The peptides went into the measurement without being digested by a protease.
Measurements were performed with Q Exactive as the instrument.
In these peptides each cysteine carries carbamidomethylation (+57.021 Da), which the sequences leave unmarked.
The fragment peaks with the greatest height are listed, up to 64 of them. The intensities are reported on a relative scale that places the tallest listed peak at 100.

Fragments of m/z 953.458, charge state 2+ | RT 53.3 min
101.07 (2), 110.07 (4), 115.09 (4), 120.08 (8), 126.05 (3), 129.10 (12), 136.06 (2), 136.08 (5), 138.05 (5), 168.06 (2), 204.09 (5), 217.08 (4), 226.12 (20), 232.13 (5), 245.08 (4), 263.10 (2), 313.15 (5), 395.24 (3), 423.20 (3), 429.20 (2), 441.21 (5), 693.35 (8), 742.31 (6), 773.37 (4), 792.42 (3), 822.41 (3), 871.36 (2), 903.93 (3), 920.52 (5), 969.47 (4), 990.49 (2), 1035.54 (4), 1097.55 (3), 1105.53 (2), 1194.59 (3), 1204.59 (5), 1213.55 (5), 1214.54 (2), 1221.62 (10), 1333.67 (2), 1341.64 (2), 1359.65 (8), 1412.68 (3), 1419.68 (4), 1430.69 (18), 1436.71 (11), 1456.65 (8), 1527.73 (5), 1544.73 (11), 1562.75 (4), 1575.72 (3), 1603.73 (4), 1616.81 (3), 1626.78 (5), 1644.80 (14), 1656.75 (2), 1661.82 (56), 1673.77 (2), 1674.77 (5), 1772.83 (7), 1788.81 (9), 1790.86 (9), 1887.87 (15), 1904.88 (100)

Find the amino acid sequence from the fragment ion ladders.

The precursor at m/z 953.458, charge 2+, has a neutral mass of 1904.901 Da.

y series, reading in from the C-terminus, initial value water plus a proton (19.018):
y2 232.13: +213.11 = possibly G + R, or N + V
y 693.35: +461.22 = residues not identified by this step
y 792.42: +99.07 = V
y 920.52: +128.10 = K
y 1035.54: +115.02 = D
y 1221.62: +186.08 = W
y 1436.71: +215.09 = possibly N + T, or Q + S
y 1661.82: +225.11 = possibly P + Q
y 1790.86: +129.04 = E
From the last y ion to the whole peptide (MH+): 115.05 = D

b series | from N-terminus | start H+ (1.007):
b2 245.08: +244.07 = possibly D + E, or M(+15.99) + P
b 871.36: +626.28 = residues not identified by this step
b 1213.55: +342.19 = possibly R + W
b 1341.64: +128.09 = K
b 1603.73: +262.09 = possibly D + F, or M + M
b 1674.77: +71.04 = A
b 1788.81: +114.04 = N
From the last b ion to the whole peptide (MH+ - H2O): 99.09 = V

Sequence with mass gaps: DE[225.11][215.09]WDKVK[262.09]ANV.

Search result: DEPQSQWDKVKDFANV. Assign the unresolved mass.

PQ weighs 225.111, for the gap of 225.11.
SQ weighs 215.091, for the gap of 215.09.
DF weighs 262.095, for the gap of 262.09.
Total: 1904.890 Da calculated, 1904.901 Da from the precursor.

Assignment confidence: 90%
Assigned peaks: imm. Q 101.07; imm. F 120.08; a2 217.08; internal-PQ 226.12; y2 232.13; b2 245.08; internal-DF 263.10; internal-PQS 313.15; internal-PQSQ 441.21; y6 693.35; internal-PQSQWD 742.31; y7 792.42; y14-H2O++ 822.41; b7 871.36; y8 920.52; y9 1035.54; y10-NH3 1204.59; b10 1213.55; y10 1221.62; b11 1341.64; y12-NH3 1419.68; y12 1436.71; b13 1603.73; y14-NH3 1644.80; b14-H2O 1656.75; y14 1661.82; b14 1674.77; b15 1788.81; y15 1790.86